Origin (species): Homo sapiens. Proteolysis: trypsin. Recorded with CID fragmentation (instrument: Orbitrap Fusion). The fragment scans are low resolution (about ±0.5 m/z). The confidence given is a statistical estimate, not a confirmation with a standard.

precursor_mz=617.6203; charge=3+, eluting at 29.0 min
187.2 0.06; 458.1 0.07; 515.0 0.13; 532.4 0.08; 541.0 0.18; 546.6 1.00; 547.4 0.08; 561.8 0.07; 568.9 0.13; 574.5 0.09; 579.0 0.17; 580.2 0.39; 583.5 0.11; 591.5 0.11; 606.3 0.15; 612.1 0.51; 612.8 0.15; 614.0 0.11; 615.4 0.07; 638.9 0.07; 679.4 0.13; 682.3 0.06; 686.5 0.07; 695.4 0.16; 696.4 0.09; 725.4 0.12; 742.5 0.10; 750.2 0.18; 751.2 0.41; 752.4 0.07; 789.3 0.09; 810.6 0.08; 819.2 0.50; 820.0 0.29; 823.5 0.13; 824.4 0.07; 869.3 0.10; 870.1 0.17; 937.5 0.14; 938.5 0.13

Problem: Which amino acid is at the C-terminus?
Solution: K = lysine.

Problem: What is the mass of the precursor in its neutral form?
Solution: Neutral mass: 1849.839 Da; formula: (m/z − 1.00728) × 3.

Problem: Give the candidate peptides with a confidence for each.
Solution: LTHFDHYNQYEQQK
Certainty: 0.99

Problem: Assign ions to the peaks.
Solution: a2 187.2; b8++ 515.0; y4 532.4; y12+++ 546.6; b9++ 579.0; y13+++ 580.2; y5 695.4; y5 isotope 696.4; y11++ 750.2; b12++ 789.3; y12++ 819.2; y6 823.5; y6 isotope 824.4; y13++ 869.3; y7 937.5

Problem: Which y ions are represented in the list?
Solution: y4, y5, y6, y7, y11, y12 and y13.

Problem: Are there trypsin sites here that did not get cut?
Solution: There are none.

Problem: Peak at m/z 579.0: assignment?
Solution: That peak, m/z 579.0, is b9++: the first 9 residues (LTHFDHYNQ), charge 2+.

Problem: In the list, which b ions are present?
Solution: b8, b9 and b12.